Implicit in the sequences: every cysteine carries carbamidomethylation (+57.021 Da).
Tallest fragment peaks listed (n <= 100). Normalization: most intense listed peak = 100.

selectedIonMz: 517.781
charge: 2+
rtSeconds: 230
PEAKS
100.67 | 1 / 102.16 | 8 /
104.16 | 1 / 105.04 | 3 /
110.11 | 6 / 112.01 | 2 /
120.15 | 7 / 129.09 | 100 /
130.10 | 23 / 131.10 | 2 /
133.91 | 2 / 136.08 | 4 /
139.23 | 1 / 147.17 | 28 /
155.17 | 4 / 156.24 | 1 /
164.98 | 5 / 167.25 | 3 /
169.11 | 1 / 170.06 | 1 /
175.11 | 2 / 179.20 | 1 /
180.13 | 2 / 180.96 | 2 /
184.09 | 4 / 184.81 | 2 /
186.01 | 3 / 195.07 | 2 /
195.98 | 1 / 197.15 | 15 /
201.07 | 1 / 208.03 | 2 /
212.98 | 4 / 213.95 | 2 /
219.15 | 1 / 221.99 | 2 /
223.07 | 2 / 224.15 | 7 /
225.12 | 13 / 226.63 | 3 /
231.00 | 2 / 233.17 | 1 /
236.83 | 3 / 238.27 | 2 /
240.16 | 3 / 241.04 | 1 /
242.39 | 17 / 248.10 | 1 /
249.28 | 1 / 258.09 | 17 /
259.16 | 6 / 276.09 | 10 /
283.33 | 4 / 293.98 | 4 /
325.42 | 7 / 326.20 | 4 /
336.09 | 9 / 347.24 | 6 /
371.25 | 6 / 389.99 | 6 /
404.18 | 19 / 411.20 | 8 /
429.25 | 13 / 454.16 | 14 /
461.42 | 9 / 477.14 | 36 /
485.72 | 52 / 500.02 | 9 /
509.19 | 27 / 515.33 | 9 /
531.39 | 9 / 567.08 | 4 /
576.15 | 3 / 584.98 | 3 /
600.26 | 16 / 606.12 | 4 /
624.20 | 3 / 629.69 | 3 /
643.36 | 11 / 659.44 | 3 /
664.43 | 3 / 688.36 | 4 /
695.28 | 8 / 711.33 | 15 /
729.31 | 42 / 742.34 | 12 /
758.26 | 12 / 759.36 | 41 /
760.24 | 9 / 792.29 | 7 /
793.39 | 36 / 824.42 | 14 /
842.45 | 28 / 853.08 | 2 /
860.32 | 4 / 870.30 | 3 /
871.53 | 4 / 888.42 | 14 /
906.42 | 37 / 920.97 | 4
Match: KLEM[Oxidation]LGAEK
Assignment confidence: 0.99
Formula: C44H79N11O15S | Calculated monoisotopic mass: 1033.5478 Da | Explained intensity: 40% | Bonds covered: 7 of 8 | Precursor neutral mass: 1033.547 Da
Interpreted peaks: 129.09: y1-H2O+, 147.17: y1+, 224.15: b2-H2O+, 225.12: b2-NH3+, 258.09: y2-H2O+, 276.09: y2+, 347.24: y3+, 371.25: b3+, 404.18: y4+, 454.16: y8++, 664.43: y6+, 688.36: b6+, 742.34: b7-NH3+, 759.36: b7+, 760.24: b7+ 13C, 793.39: y7+, 888.42: b8+, 906.42: y8+

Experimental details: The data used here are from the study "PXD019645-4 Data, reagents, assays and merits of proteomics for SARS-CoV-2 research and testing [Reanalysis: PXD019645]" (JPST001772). Digestion enzyme: trypsin. MS instrument: Orbitrap Fusion Lumos. MS2 resolution: low (0.5 m/z tolerance).